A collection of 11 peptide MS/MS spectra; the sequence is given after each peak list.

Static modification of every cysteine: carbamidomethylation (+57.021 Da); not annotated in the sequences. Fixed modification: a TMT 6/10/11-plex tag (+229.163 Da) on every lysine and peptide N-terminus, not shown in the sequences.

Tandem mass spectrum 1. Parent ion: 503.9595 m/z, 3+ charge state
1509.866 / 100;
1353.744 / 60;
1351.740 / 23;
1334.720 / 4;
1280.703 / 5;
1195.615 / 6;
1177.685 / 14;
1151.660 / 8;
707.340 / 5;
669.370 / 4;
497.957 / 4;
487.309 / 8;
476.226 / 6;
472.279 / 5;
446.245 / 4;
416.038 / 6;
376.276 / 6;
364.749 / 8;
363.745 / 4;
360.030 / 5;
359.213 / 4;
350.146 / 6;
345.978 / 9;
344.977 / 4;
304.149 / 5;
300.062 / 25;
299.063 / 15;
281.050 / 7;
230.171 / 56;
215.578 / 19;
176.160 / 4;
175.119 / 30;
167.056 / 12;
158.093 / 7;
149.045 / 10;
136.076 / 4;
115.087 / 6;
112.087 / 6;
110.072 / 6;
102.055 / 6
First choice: ESSSSLKTGR (confidence 90%)
Calculated monoisotopic mass: 1508.8564 Da
Mass error: +0.2 ppm
Share of listed intensity explained: 47%
Identified fragments:
1509.866 / 100 "precursor+";
1353.744 / 60 "unknown";
1351.740 / 23 "unknown";
1334.720 / 4 "unknown";
1280.703 / 5 "unknown";
1195.615 / 6 "unknown";
1177.685 / 14 "b7+";
1151.660 / 8 "y9+";
707.340 / 5 "b5+";
669.370 / 4 "unknown";
497.957 / 4 "precursor-H2O+++";
487.309 / 8 "unknown";
476.226 / 6 "unknown";
472.279 / 5 "unknown";
446.245 / 4 "b2+";
416.038 / 6 "unknown";
376.276 / 6 "unknown";
364.749 / 8 "unknown";
363.745 / 4 "unknown";
360.030 / 5 "unknown";
359.213 / 4 "b1+";
350.146 / 6 "unknown";
345.978 / 9 "unknown";
344.977 / 4 "unknown";
304.149 / 5 "unknown";
300.062 / 25 "unknown";
299.063 / 15 "unknown";
281.050 / 7 "unknown";
230.171 / 56 "cleaved tag";
215.578 / 19 "unknown";
176.160 / 4 "unknown";
175.119 / 30 "y1+";
167.056 / 12 "unknown";
158.093 / 7 "y1-NH3+";
149.045 / 10 "unknown";
136.076 / 4 "unknown";
115.087 / 6 "unknown";
112.087 / 6 "Imm-R-NH3";
110.072 / 6 "unknown";
102.055 / 6 "Imm-E"

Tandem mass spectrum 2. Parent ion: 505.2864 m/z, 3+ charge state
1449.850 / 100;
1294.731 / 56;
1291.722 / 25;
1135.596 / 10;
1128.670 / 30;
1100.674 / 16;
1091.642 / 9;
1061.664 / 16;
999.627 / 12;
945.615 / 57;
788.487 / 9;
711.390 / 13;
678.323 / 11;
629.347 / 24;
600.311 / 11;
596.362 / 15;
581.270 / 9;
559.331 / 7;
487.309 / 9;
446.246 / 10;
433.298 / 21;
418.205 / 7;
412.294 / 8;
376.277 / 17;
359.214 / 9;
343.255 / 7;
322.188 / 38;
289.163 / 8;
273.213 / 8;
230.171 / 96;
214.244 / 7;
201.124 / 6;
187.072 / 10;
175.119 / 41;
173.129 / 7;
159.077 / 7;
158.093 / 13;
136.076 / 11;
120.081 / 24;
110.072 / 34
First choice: ESIM(+15.99)KEFR (confidence 99%)
Calculated monoisotopic mass: 1512.8376 Da
Mass error: -0.1 ppm
Share of listed intensity explained: 35%
Identified fragments:
1449.850 / 100 "unknown";
1294.731 / 56 "unknown";
1291.722 / 25 "unknown";
1135.596 / 10 "unknown";
1128.670 / 30 "b6-CH4SO+";
1100.674 / 16 "unknown";
1091.642 / 9 "y7-CH4SO+";
1061.664 / 16 "unknown";
999.627 / 12 "b5-CH4SO+";
945.615 / 57 "unknown";
788.487 / 9 "unknown";
711.390 / 13 "unknown";
678.323 / 11 "unknown";
629.347 / 24 "unknown";
600.311 / 11 "unknown";
596.362 / 15 "unknown";
581.270 / 9 "unknown";
559.331 / 7 "b3+";
487.309 / 9 "unknown";
446.246 / 10 "b2+";
433.298 / 21 "unknown";
418.205 / 7 "unknown";
412.294 / 8 "unknown";
376.277 / 17 "unknown";
359.214 / 9 "b1+";
343.255 / 7 "unknown";
322.188 / 38 "y2+";
289.163 / 8 "unknown";
273.213 / 8 "unknown";
230.171 / 96 "cleaved tag";
214.244 / 7 "unknown";
201.124 / 6 "unknown";
187.072 / 10 "unknown";
175.119 / 41 "y1+";
173.129 / 7 "unknown";
159.077 / 7 "unknown";
158.093 / 13 "y1-NH3+";
136.076 / 11 "unknown";
120.081 / 24 "Imm-F";
110.072 / 34 "unknown"

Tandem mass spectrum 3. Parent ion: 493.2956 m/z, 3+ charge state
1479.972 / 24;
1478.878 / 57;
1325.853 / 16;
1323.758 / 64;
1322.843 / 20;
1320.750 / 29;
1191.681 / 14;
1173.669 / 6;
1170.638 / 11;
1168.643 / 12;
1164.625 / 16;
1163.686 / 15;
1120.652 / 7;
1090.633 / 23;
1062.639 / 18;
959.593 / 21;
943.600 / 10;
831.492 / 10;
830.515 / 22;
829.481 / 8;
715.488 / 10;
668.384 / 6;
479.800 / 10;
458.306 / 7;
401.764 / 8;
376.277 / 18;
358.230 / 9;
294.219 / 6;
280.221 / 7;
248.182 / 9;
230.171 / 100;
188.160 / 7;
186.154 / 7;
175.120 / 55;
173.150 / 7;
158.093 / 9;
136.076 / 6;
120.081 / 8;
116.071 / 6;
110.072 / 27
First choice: QKWGMTIR (confidence 90%)
Calculated monoisotopic mass: 1476.8641 Da
Mass error: +0.6 ppm
Share of listed intensity explained: 27%
Identified fragments:
1479.972 / 24 "unknown";
1478.878 / 57 "unknown";
1325.853 / 16 "unknown";
1323.758 / 64 "unknown";
1322.843 / 20 "unknown";
1320.750 / 29 "unknown";
1191.681 / 14 "unknown";
1173.669 / 6 "unknown";
1170.638 / 11 "unknown";
1168.643 / 12 "unknown";
1164.625 / 16 "unknown";
1163.686 / 15 "unknown";
1120.652 / 7 "y7+";
1090.633 / 23 "unknown";
1062.639 / 18 "unknown";
959.593 / 21 "unknown";
943.600 / 10 "unknown";
831.492 / 10 "unknown";
830.515 / 22 "unknown";
829.481 / 8 "unknown";
715.488 / 10 "b2+";
668.384 / 6 "unknown";
479.800 / 10 "b4++";
458.306 / 7 "unknown";
401.764 / 8 "unknown";
376.277 / 18 "unknown";
358.230 / 9 "b1+";
294.219 / 6 "unknown";
280.221 / 7 "unknown";
248.182 / 9 "unknown";
230.171 / 100 "cleaved tag";
188.160 / 7 "unknown";
186.154 / 7 "unknown";
175.120 / 55 "y1+";
173.150 / 7 "unknown";
158.093 / 9 "y1-NH3+";
136.076 / 6 "unknown";
120.081 / 8 "unknown";
116.071 / 6 "unknown";
110.072 / 27 "unknown"

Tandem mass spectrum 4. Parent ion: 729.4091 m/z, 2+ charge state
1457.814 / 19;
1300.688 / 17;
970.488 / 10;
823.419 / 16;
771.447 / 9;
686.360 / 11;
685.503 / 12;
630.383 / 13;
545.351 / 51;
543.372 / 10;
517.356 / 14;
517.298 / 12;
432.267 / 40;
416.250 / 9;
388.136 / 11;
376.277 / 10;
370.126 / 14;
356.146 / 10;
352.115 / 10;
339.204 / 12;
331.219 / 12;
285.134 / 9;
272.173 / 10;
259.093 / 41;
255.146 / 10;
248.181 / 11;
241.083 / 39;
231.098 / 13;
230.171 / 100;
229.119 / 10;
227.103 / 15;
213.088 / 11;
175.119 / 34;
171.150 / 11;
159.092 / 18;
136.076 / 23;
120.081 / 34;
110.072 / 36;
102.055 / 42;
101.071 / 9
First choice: WTLPLQWER (confidence 90%)
Calculated monoisotopic mass: 1456.8030 Da
Mass error: +0.5 ppm
Share of listed intensity explained: 32%
Identified fragments:
1457.814 / 19 "precursor+";
1300.688 / 17 "unknown";
970.488 / 10 "unknown";
823.419 / 16 "unknown";
771.447 / 9 "unknown";
686.360 / 11 "unknown";
685.503 / 12 "unknown";
630.383 / 13 "b3+";
545.351 / 51 "unknown";
543.372 / 10 "unknown";
517.356 / 14 "unknown";
517.298 / 12 "b2+";
432.267 / 40 "unknown";
416.250 / 9 "b1+";
388.136 / 11 "unknown";
376.277 / 10 "unknown";
370.126 / 14 "unknown";
356.146 / 10 "unknown";
352.115 / 10 "unknown";
339.204 / 12 "unknown";
331.219 / 12 "unknown";
285.134 / 9 "unknown";
272.173 / 10 "unknown";
259.093 / 41 "unknown";
255.146 / 10 "unknown";
248.181 / 11 "unknown";
241.083 / 39 "unknown";
231.098 / 13 "unknown";
230.171 / 100 "cleaved tag";
229.119 / 10 "unknown";
227.103 / 15 "unknown";
213.088 / 11 "unknown";
175.119 / 34 "y1+";
171.150 / 11 "unknown";
159.092 / 18 "Imm-W";
136.076 / 23 "unknown";
120.081 / 34 "unknown";
110.072 / 36 "unknown";
102.055 / 42 "Imm-E";
101.071 / 9 "Imm-Q"

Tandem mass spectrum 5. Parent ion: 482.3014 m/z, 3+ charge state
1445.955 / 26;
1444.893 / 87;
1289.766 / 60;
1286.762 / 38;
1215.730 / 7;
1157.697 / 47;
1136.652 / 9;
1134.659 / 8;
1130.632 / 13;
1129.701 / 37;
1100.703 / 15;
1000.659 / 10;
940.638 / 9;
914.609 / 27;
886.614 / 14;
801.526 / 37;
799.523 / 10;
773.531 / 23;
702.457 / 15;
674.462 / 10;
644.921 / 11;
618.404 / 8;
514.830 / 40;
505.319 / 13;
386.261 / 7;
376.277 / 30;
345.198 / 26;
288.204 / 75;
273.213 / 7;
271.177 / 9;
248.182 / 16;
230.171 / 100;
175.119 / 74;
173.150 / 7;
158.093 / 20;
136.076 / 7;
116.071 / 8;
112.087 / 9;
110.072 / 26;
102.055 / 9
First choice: DKVINELR (confidence 99%)
Calculated monoisotopic mass: 1443.8815 Da
Mass error: +0.6 ppm
Share of listed intensity explained: 67%
Identified fragments:
1445.955 / 26 "unknown";
1444.893 / 87 "precursor+";
1289.766 / 60 "unknown";
1286.762 / 38 "unknown";
1215.730 / 7 "unknown";
1157.697 / 47 "b6+";
1136.652 / 9 "unknown";
1134.659 / 8 "unknown";
1130.632 / 13 "unknown";
1129.701 / 37 "a6+";
1100.703 / 15 "y7+";
1000.659 / 10 "unknown";
940.638 / 9 "unknown";
914.609 / 27 "b4+";
886.614 / 14 "a4+";
801.526 / 37 "b3+";
799.523 / 10 "unknown";
773.531 / 23 "a3+";
702.457 / 15 "b2+";
674.462 / 10 "a2+";
644.921 / 11 "unknown";
618.404 / 8 "unknown";
514.830 / 40 "b5++";
505.319 / 13 "unknown";
386.261 / 7 "unknown";
376.277 / 30 "unknown";
345.198 / 26 "b1+";
288.204 / 75 "y2+";
273.213 / 7 "unknown";
271.177 / 9 "y2-NH3+";
248.182 / 16 "unknown";
230.171 / 100 "cleaved tag";
175.119 / 74 "y1+";
173.150 / 7 "unknown";
158.093 / 20 "y1-NH3+";
136.076 / 7 "unknown";
116.071 / 8 "unknown";
112.087 / 9 "Imm-R-NH3";
110.072 / 26 "unknown";
102.055 / 9 "Imm-E"

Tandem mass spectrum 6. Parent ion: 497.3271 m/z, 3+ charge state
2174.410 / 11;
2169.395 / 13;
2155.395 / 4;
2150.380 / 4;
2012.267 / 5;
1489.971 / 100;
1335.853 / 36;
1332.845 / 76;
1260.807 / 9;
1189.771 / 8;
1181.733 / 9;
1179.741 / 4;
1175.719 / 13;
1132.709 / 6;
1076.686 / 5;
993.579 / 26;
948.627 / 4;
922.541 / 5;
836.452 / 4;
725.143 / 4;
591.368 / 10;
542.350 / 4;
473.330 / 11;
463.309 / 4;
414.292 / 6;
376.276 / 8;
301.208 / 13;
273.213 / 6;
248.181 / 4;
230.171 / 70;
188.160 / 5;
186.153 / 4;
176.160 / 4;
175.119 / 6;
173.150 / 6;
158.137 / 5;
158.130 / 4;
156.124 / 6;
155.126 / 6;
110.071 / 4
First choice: AIQKGASK (confidence 90%)
Calculated monoisotopic mass: 1488.9596 Da
Mass error: -0.1 ppm
Share of listed intensity explained: 45%
Identified fragments:
2174.410 / 11 "unknown";
2169.395 / 13 "unknown";
2155.395 / 4 "unknown";
2150.380 / 4 "unknown";
2012.267 / 5 "unknown";
1489.971 / 100 "precursor+";
1335.853 / 36 "unknown";
1332.845 / 76 "unknown";
1260.807 / 9 "unknown";
1189.771 / 8 "y7+";
1181.733 / 9 "unknown";
1179.741 / 4 "unknown";
1175.719 / 13 "unknown";
1132.709 / 6 "unknown";
1076.686 / 5 "y6+";
993.579 / 26 "unknown";
948.627 / 4 "y5+";
922.541 / 5 "unknown";
836.452 / 4 "unknown";
725.143 / 4 "unknown";
591.368 / 10 "y4+";
542.350 / 4 "b3+";
473.330 / 11 "unknown";
463.309 / 4 "y2+";
414.292 / 6 "b2+";
376.276 / 8 "y1+";
301.208 / 13 "b1+";
273.213 / 6 "a1+";
248.181 / 4 "unknown";
230.171 / 70 "cleaved tag";
188.160 / 5 "unknown";
186.153 / 4 "unknown";
176.160 / 4 "unknown";
175.119 / 6 "unknown";
173.150 / 6 "unknown";
158.137 / 5 "unknown";
158.130 / 4 "unknown";
156.124 / 6 "unknown";
155.126 / 6 "unknown";
110.071 / 4 "unknown"

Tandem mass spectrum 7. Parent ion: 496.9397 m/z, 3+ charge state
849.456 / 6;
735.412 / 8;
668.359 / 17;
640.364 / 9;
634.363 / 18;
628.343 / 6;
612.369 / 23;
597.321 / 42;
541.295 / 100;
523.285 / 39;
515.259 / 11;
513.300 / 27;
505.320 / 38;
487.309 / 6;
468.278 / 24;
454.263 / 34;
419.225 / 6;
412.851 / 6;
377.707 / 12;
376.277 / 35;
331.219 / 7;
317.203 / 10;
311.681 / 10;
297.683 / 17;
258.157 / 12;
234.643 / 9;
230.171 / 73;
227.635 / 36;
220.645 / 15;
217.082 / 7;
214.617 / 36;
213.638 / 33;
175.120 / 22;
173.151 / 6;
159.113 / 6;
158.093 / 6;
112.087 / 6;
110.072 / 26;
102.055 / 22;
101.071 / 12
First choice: SHSVNTEEK (confidence 99%)
Calculated monoisotopic mass: 1487.7986 Da
Mass error: -0.9 ppm
Share of listed intensity explained: 64%
Identified fragments:
849.456 / 6 "y5+";
735.412 / 8 "y4+";
668.359 / 17 "unknown";
640.364 / 9 "b4+";
634.363 / 18 "y3+";
628.343 / 6 "unknown";
612.369 / 23 "a4+";
597.321 / 42 "unknown";
541.295 / 100 "b3+";
523.285 / 39 "b3-H2O+";
515.259 / 11 "unknown";
513.300 / 27 "a3+";
505.320 / 38 "y2+";
487.309 / 6 "y2-H2O+";
468.278 / 24 "unknown";
454.263 / 34 "b2+";
419.225 / 6 "b6-H2O++";
412.851 / 6 "unknown";
377.707 / 12 "b5++";
376.277 / 35 "y1+";
331.219 / 7 "unknown";
317.203 / 10 "b1+";
311.681 / 10 "b4-H2O++";
297.683 / 17 "unknown";
258.157 / 12 "unknown";
234.643 / 9 "unknown";
230.171 / 73 "cleaved tag";
227.635 / 36 "b2++";
220.645 / 15 "unknown";
217.082 / 7 "unknown";
214.617 / 36 "unknown";
213.638 / 33 "unknown";
175.120 / 22 "unknown";
173.151 / 6 "unknown";
159.113 / 6 "unknown";
158.093 / 6 "unknown";
112.087 / 6 "unknown";
110.072 / 26 "Imm-H";
102.055 / 22 "Imm-E";
101.071 / 12 "unknown"

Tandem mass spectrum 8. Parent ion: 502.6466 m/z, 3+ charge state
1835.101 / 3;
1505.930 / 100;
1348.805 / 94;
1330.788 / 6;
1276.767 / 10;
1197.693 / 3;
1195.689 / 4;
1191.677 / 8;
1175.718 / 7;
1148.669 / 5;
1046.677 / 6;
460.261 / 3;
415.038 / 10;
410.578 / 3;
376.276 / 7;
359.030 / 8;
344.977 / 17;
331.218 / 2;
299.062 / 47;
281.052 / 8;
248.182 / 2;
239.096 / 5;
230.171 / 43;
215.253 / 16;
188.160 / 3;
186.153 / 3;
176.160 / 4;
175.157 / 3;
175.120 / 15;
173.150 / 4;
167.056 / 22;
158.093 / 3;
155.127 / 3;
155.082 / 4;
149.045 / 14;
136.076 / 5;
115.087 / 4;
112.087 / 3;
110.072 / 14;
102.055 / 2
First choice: TEGAQGKK (confidence 90%)
Calculated monoisotopic mass: 1504.9182 Da
Mass error: -0.1 ppm
Share of listed intensity explained: 33%
Identified fragments:
1835.101 / 3 "unknown";
1505.930 / 100 "precursor+";
1348.805 / 94 "unknown";
1330.788 / 6 "unknown";
1276.767 / 10 "unknown";
1197.693 / 3 "unknown";
1195.689 / 4 "unknown";
1191.677 / 8 "unknown";
1175.718 / 7 "y7+";
1148.669 / 5 "unknown";
1046.677 / 6 "y6+";
460.261 / 3 "b2+";
415.038 / 10 "unknown";
410.578 / 3 "unknown";
376.276 / 7 "y1+";
359.030 / 8 "unknown";
344.977 / 17 "unknown";
331.218 / 2 "b1+";
299.062 / 47 "unknown";
281.052 / 8 "unknown";
248.182 / 2 "unknown";
239.096 / 5 "unknown";
230.171 / 43 "cleaved tag";
215.253 / 16 "unknown";
188.160 / 3 "unknown";
186.153 / 3 "unknown";
176.160 / 4 "unknown";
175.157 / 3 "unknown";
175.120 / 15 "unknown";
173.150 / 4 "unknown";
167.056 / 22 "unknown";
158.093 / 3 "unknown";
155.127 / 3 "unknown";
155.082 / 4 "unknown";
149.045 / 14 "unknown";
136.076 / 5 "unknown";
115.087 / 4 "unknown";
112.087 / 3 "unknown";
110.072 / 14 "unknown";
102.055 / 2 "Imm-E"

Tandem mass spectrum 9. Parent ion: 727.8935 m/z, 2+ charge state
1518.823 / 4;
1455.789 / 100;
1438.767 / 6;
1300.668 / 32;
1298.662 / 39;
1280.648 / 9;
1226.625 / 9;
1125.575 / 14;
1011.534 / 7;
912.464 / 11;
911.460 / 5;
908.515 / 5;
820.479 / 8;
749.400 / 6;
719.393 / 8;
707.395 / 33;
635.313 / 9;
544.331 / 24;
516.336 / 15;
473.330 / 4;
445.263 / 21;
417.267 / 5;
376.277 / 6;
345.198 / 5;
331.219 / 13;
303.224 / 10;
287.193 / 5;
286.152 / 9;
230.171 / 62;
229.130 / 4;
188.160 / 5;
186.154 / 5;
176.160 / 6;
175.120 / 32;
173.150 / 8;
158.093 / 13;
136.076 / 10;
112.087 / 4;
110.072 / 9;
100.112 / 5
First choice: TNVYISSSAGAR (confidence 99%)
Calculated monoisotopic mass: 1453.7728 Da
Mass error: -0.2 ppm
Share of listed intensity explained: 47%
Identified fragments:
1518.823 / 4 "unknown";
1455.789 / 100 "unknown";
1438.767 / 6 "unknown";
1300.668 / 32 "unknown";
1298.662 / 39 "unknown";
1280.648 / 9 "unknown";
1226.625 / 9 "unknown";
1125.575 / 14 "unknown";
1011.534 / 7 "unknown";
912.464 / 11 "unknown";
911.460 / 5 "y9+";
908.515 / 5 "unknown";
820.479 / 8 "b5+";
749.400 / 6 "unknown";
719.393 / 8 "unknown";
707.395 / 33 "b4+";
635.313 / 9 "y7+";
544.331 / 24 "b3+";
516.336 / 15 "a3+";
473.330 / 4 "unknown";
445.263 / 21 "b2+";
417.267 / 5 "a2+";
376.277 / 6 "unknown";
345.198 / 5 "unknown";
331.219 / 13 "b1+";
303.224 / 10 "a1+";
287.193 / 5 "unknown";
286.152 / 9 "y3-NH3+";
230.171 / 62 "cleaved tag";
229.130 / 4 "y2-NH3+";
188.160 / 5 "unknown";
186.154 / 5 "unknown";
176.160 / 6 "unknown";
175.120 / 32 "y1+";
173.150 / 8 "unknown";
158.093 / 13 "y1-NH3+";
136.076 / 10 "Imm-Y";
112.087 / 4 "Imm-R-NH3";
110.072 / 9 "unknown";
100.112 / 5 "unknown"

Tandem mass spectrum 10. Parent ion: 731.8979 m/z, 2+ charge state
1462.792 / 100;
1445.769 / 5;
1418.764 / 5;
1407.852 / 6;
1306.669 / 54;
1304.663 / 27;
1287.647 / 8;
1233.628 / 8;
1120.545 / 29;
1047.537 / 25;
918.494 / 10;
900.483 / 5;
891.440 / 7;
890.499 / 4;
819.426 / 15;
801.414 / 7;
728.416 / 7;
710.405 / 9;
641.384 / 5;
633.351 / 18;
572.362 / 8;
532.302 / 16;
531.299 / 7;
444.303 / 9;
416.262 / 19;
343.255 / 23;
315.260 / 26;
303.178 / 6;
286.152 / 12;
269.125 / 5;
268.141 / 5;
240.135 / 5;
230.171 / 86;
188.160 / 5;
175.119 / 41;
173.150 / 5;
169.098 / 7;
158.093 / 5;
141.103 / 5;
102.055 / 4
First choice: ITQCSVEIQR (confidence 99%)
Calculated monoisotopic mass: 1461.7813 Da
Mass error: -0.0 ppm
Share of listed intensity explained: 68%
Identified fragments:
1462.792 / 100 "precursor+";
1445.769 / 5 "unknown";
1418.764 / 5 "unknown";
1407.852 / 6 "unknown";
1306.669 / 54 "unknown";
1304.663 / 27 "unknown";
1287.647 / 8 "unknown";
1233.628 / 8 "unknown";
1120.545 / 29 "y9+";
1047.537 / 25 "b7+";
918.494 / 10 "b6+";
900.483 / 5 "b6-H2O+";
891.440 / 7 "y7+";
890.499 / 4 "a6+";
819.426 / 15 "b5+";
801.414 / 7 "b5-H2O+";
728.416 / 7 "unknown";
710.405 / 9 "unknown";
641.384 / 5 "unknown";
633.351 / 18 "unknown";
572.362 / 8 "b3+";
532.302 / 16 "unknown";
531.299 / 7 "unknown";
444.303 / 9 "b2+";
416.262 / 19 "y3+";
343.255 / 23 "b1+";
315.260 / 26 "a1+";
303.178 / 6 "y2+";
286.152 / 12 "y2-NH3+";
269.125 / 5 "unknown";
268.141 / 5 "unknown";
240.135 / 5 "unknown";
230.171 / 86 "cleaved tag";
188.160 / 5 "unknown";
175.119 / 41 "y1+";
173.150 / 5 "unknown";
169.098 / 7 "unknown";
158.093 / 5 "y1-NH3+";
141.103 / 5 "unknown";
102.055 / 4 "Imm-E"

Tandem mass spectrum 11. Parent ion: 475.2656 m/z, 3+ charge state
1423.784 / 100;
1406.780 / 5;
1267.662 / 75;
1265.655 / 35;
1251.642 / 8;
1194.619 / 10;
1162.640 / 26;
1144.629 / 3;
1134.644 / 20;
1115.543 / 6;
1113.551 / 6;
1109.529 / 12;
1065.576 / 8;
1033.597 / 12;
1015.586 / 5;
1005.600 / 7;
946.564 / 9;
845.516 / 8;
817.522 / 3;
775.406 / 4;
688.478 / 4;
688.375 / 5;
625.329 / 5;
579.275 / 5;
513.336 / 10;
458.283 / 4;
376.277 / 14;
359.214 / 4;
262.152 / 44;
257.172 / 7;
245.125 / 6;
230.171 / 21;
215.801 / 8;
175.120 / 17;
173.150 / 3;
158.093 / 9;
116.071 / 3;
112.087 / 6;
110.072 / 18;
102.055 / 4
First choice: EKETSESR (confidence 99%)
Calculated monoisotopic mass: 1422.7720 Da
Mass error: +2.1 ppm
Share of listed intensity explained: 57%
Identified fragments:
1423.784 / 100 "precursor+";
1406.780 / 5 "unknown";
1267.662 / 75 "unknown";
1265.655 / 35 "unknown";
1251.642 / 8 "unknown";
1194.619 / 10 "unknown";
1162.640 / 26 "b6+";
1144.629 / 3 "b6-H2O+";
1134.644 / 20 "a6+";
1115.543 / 6 "unknown";
1113.551 / 6 "unknown";
1109.529 / 12 "unknown";
1065.576 / 8 "y7+";
1033.597 / 12 "b5+";
1015.586 / 5 "b5-H2O+";
1005.600 / 7 "a5+";
946.564 / 9 "b4+";
845.516 / 8 "b3+";
817.522 / 3 "a3+";
775.406 / 4 "unknown";
688.478 / 4 "a2+";
688.375 / 5 "unknown";
625.329 / 5 "unknown";
579.275 / 5 "y5+";
513.336 / 10 "unknown";
458.283 / 4 "unknown";
376.277 / 14 "unknown";
359.214 / 4 "b1+";
262.152 / 44 "y2+";
257.172 / 7 "unknown";
245.125 / 6 "y2-NH3+";
230.171 / 21 "cleaved tag";
215.801 / 8 "unknown";
175.120 / 17 "y1+";
173.150 / 3 "unknown";
158.093 / 9 "y1-NH3+";
116.071 / 3 "unknown";
112.087 / 6 "Imm-R-NH3";
110.072 / 18 "unknown";
102.055 / 4 "Imm-E"

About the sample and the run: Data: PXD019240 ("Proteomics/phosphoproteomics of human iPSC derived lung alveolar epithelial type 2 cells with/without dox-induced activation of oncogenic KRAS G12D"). This sample is of Homo sapiens origin. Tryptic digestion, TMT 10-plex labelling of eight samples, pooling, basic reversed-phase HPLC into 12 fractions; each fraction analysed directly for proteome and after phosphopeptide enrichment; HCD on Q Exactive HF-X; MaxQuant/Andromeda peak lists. The proteins were cleaved with trypsin. Source instrument: Q Exactive HF-X. Peaks come from MaxQuant's processed lists, in which most multiply charged fragments are given as 1+.